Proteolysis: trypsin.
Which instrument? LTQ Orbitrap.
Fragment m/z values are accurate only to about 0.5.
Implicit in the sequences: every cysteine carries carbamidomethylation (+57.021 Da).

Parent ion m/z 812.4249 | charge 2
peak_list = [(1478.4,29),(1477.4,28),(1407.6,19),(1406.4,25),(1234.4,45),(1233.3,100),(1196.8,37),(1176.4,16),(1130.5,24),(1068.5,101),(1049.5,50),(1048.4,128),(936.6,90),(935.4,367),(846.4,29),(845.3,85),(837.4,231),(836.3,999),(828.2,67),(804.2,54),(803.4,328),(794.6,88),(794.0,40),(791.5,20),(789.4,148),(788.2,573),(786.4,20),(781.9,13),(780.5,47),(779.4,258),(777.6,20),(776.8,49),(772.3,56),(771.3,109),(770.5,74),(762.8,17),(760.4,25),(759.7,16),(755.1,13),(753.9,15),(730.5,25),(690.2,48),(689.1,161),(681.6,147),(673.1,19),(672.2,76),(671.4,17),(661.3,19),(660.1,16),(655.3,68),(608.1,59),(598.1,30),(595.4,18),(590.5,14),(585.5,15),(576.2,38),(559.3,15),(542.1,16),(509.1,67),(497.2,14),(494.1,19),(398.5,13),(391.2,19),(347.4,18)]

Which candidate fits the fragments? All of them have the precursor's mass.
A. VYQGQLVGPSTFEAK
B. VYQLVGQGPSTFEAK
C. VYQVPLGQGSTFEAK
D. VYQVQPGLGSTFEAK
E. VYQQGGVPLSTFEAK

A = VYQGQLVGPSTFEAK.

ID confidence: near certain
Fragment annotation: 779.4 is y7 | 836.3 is y8 | 935.4 is y9 | 1048.4 is y10 | 1233.3 is y12 | 681.6 is y13++ | 576.2 is b5 | 689.1 is b6 | 788.2 is b7 | 845.3 is b8 | 1130.5 is b11 | 1406.4 is b13 | 672.2 is b6-NH3 | 771.3 is b7-NH3 | 828.2 is b8-NH3 | 760.4 is a7 | 803.4 is precursor-H2O++ | 673.1 is b6-NH3 13C | 690.2 is b6 13C | 772.3 is b7-NH3 13C | 780.5 is y7 13C | 789.4 is b7 13C | 837.4 is y8 13C | 846.4 is b8 13C | 936.6 is y9 13C | 1049.5 is y10 13C | 1234.4 is y12 13C | 1407.6 is b13 13C